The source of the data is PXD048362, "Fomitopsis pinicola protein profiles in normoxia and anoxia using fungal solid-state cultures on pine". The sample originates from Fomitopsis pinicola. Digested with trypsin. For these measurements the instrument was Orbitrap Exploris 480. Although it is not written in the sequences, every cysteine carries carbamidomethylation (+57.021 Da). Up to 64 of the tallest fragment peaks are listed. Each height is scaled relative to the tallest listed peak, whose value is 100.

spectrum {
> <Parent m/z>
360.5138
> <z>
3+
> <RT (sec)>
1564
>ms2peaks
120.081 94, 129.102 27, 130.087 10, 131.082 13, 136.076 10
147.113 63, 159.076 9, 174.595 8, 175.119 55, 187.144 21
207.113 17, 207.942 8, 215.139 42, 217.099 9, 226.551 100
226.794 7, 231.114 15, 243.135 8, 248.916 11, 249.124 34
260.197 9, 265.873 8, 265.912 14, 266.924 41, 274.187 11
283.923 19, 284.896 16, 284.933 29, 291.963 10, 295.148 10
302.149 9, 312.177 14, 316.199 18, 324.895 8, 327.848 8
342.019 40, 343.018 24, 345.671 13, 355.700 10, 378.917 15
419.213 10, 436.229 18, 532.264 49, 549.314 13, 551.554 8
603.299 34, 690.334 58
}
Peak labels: 175.119: y1+, 312.177: y2+, 532.264: y4+, 603.299: y5+, 302.149: y5++, 690.334: y6+, 345.671: y6++, 243.135: b2+, 295.148: y2-NH3+, 215.139: a2+, 120.081: imm F, 136.076: imm Y
Candidate sequences:
1. IEFSAGYHR, 99%
Mass error: -0.0 ppm
Share of listed intensity explained: 37%
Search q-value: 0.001
Measured neutral mass: 1078.520 Da
Residues the ladder does not order: I1-E2, G6-Y7